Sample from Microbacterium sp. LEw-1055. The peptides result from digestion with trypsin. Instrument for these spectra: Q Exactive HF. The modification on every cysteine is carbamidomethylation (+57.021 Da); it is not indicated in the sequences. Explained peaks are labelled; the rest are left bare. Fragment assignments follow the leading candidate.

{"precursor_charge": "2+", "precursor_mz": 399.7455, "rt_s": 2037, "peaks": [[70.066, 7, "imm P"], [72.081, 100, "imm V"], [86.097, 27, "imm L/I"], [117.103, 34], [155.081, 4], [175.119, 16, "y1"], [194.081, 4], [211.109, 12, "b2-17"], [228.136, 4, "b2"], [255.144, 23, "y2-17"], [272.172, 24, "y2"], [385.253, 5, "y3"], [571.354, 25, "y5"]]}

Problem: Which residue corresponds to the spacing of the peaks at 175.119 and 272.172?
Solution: The observed gap, 97.053, agrees with the residue mass of proline (P), 97.053.

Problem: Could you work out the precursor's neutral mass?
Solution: M = (m/z − 1.00728) × 2 = 797.476 Da.

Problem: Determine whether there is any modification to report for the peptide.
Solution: The answer is no.

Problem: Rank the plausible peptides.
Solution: VQSVIPR (prob. 99%)

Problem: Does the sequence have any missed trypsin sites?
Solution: There are none.